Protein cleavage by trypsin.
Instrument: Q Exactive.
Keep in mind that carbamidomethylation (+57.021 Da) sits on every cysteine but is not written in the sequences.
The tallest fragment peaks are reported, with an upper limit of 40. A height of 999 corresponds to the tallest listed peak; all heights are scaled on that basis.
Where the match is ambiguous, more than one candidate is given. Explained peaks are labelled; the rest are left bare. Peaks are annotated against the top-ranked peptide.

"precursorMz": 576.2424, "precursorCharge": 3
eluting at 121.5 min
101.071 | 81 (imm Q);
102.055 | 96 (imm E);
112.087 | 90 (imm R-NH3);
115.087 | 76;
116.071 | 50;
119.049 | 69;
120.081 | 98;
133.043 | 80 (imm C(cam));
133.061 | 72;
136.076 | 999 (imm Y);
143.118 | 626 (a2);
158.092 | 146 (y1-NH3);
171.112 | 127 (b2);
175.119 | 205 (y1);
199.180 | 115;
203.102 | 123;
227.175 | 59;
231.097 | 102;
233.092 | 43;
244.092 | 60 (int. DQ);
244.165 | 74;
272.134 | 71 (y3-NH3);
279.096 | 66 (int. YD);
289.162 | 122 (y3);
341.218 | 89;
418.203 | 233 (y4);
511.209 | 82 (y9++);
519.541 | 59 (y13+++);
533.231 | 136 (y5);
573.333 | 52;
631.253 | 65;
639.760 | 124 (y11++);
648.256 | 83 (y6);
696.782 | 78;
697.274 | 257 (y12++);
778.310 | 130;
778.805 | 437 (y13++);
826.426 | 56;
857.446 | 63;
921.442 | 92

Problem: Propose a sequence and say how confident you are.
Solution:
- GLYDQEGCRN(deam)DEGGR | 0.99